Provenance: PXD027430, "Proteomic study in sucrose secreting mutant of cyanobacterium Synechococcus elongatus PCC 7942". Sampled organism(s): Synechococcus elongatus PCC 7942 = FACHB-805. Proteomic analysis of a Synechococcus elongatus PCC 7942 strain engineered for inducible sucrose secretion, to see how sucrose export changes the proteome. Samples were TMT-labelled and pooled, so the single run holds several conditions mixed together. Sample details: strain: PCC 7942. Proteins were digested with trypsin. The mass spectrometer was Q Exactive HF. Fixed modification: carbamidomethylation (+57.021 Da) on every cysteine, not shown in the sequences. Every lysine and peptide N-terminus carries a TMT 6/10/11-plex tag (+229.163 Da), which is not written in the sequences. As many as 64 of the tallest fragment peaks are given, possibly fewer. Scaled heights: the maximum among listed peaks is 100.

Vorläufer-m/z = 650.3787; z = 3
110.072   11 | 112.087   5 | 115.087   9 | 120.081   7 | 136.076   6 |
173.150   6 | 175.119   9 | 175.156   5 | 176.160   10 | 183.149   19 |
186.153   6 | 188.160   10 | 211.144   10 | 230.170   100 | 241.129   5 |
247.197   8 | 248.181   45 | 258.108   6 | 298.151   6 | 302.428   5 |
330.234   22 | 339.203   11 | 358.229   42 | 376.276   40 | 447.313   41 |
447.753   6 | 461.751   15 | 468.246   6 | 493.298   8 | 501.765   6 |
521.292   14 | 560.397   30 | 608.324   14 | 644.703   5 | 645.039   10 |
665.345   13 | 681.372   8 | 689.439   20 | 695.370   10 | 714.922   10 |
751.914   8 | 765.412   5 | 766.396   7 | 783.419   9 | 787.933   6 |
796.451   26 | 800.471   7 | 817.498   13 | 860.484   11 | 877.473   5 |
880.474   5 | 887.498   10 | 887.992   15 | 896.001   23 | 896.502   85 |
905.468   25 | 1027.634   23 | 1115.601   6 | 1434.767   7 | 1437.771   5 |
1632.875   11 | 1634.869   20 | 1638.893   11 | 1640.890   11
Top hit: QYSGTRPLQELAK
Match confidence: 99%
Runners-up: none
Mods: only the fixed ones
Chemical formula: C81[13C]8H147N21[15N]2O25
Calculated monoisotopic mass: 1948.1148 Da
Mass error: -0.2 ppm
Protein match: Thioredoxin domain 2 (Synpcc7942_2089, Q31LF0)
Residues: 282-294
Precursor neutral mass: 1948.114 Da
Stretches of unproven order: P7-L8
Annotation:
110.072   11 (none) | 112.087   5 (immonium R-NH3) | 115.087   9 (none) | 120.081   7 (none) | 136.076   6 (immonium Y) |
173.150   6 (none) | 175.119   9 (none) | 175.156   5 (none) | 176.160   10 (none) | 183.149   19 (PL-CO internal) |
186.153   6 (none) | 188.160   10 (none) | 211.144   10 (PL internal) | 230.170   100 (intact tag) | 241.129   5 (none) |
247.197   8 (none) | 248.181   45 (none) | 258.108   6 (QE internal) | 298.151   6 (none) | 302.428   5 (none) |
330.234   22 (a1) | 339.203   11 (PLQ internal) | 358.229   42 (b1) | 376.276   40 (y1) | 447.313   41 (y2) |
447.753   6 (none) | 461.751   15 (b6^2) | 468.246   6 (PLQE internal) | 493.298   8 (a2) | 501.765   6 (b7-NH3^2) |
521.292   14 (b2) | 560.397   30 (y3) | 608.324   14 (b3) | 644.703   5 (precursor-NH3^3) | 645.039   10 (precursor-NH3^3+i) |
665.345   13 (b4) | 681.372   8 (none) | 689.439   20 (y4) | 695.370   10 (b10^2) | 714.922   10 (y11^2) |
751.914   8 (b11^2) | 765.412   5 (none) | 766.396   7 (b5) | 783.419   9 (none) | 787.933   6 (y12-NH3^2) |
796.451   26 (y12^2) | 800.471   7 (y5-NH3) | 817.498   13 (y5) | 860.484   11 (none) | 877.473   5 (none) |
880.474   5 (none) | 887.498   10 (none) | 887.992   15 (none) | 896.001   23 (none) | 896.502   85 (none) |
905.468   25 (b6-NH3) | 1027.634   23 (y7) | 1115.601   6 (b8-NH3) | 1434.767   7 (none) | 1437.771   5 (none) |
1632.875   11 (none) | 1634.869   20 (none) | 1638.893   11 (none) | 1640.890   11 (none)